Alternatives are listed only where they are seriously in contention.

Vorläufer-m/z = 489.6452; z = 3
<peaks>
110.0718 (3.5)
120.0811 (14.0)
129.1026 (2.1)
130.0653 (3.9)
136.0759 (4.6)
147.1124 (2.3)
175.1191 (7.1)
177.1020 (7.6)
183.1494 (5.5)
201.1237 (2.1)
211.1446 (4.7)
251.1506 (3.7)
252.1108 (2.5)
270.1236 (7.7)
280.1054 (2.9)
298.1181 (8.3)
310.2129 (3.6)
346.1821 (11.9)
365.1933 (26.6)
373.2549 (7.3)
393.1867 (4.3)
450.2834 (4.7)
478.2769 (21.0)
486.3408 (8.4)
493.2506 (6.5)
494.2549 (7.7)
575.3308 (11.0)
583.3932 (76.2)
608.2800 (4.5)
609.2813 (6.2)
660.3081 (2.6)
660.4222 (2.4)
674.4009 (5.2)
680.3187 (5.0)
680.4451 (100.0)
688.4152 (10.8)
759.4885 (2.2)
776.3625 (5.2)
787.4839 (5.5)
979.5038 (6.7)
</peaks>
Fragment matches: 110.0718 [H immonium], 175.1191 [y1], 183.1494 [internal LP-CO], 211.1446 [internal LP], 251.1506 [internal HL], 252.1108 [internal NH], 310.2129 [internal PLV], 365.1933 [b3], 373.2549 [y3], 450.2834 [a4], 478.2769 [b4], 486.3408 [y4], 575.3308 [b5], 583.3932 [y5], 660.4222 [a6], 680.4451 [y6], 688.4152 [b6], 759.4885 [a7], 787.4839 [b7]
Rank 1: INHLPLVPPIVVR 99%
PTMs: none; Formula: C70H119N19O15; Calculated monoisotopic mass: 1465.9133 Da; Error: +0.3 ppm; Source protein: Phenylacetyl-CoA ligase (SMACR_01356, A0A8S8ZUW7); Protein positions: 296-308; Species: Sordaria macrospora; Precursor neutral mass: 1465.914 Da; Order not fixed by the main ion series: I1-H3

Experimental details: The analysed material came from Sordaria macrospora. The study asks which proteins interact with the putative nucleoporin POM33 in Sordaria macrospora, and whether it anchors the STRIPAK complex. TagRFP-T pulldowns from a POM33-TagRFP-T complemented deletion strain were compared with a free TagRFP-T control strain, with three biological replicates in two independent experiments, followed by label-free quantification. Mycelium grown 3 d in liquid BMM; anti-TagRFP-T immunoprecipitation on Protein G Dynabeads; SDS-PAGE, lanes cut into 4 pieces, tryptic in-gel digestion, C18 StageTips; nanoLC C18 94 min gradient, Q Exactive HF, top10 HCD DDA; MaxQuant LFQ. Sample conditions: material: mycelium; medium: biomalt maize medium (BMM), liquid; time: 3 days growth; extract: anti-TagRFP-T pulldown, in-gel tryptic digest. Enzymatic digestion was performed using trypsin. The spectra were recorded on Q Exactive HF. Processing: isotope clusters collapsed and converted to charge 1; other peaks left as measured.